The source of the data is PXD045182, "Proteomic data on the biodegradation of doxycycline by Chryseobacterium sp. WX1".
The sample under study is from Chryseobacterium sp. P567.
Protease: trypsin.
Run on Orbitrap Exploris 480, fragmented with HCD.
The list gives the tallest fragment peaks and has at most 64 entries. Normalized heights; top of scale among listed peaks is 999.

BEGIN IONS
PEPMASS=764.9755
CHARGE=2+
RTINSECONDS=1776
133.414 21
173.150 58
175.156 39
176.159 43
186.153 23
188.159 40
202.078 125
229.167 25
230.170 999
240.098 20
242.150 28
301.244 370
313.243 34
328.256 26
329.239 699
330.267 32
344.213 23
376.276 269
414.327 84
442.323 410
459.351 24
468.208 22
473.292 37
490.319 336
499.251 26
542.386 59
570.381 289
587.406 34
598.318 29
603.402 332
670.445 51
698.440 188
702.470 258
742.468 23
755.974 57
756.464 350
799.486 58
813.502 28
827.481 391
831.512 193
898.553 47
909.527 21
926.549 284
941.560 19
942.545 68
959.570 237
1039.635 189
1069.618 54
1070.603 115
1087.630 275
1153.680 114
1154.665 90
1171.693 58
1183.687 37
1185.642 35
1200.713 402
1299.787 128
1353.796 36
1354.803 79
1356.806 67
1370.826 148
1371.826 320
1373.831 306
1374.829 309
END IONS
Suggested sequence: (+229.16)-VIQQEVLNK(+229.16) 0.99
Calculated mass: 1527.9390 Da; Precursor error: -1.7 ppm; Cleavages seen: 8 of 8; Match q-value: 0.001; Measured neutral mass: 1527.936 Da
Annotation: intact tag = 230.170, internal IQ = 242.150, a1 = 301.244, b1 = 329.239, y1 = 376.276, a2 = 414.327, b2 = 442.323, y2-NH3 = 473.292, y2 = 490.319, internal IQQE = 499.251, a3 = 542.386, b3 = 570.381, y3 = 603.402, a4 = 670.445, b4 = 698.440, y4 = 702.470, precursor-H2O^2 = 755.974, precursor-NH3^2 = 756.464, a5 = 799.486, y5-H2O = 813.502, b5 = 827.481, y5 = 831.512, a6 = 898.553, b6-NH3 = 909.527, b6 = 926.549, y6-H2O = 941.560, y6-NH3 = 942.545, y6 = 959.570, b7 = 1039.635, y7-H2O = 1069.618, y7-NH3 = 1070.603, y7 = 1087.630, b8 = 1153.680, y8-NH3 = 1183.687, y8 = 1200.713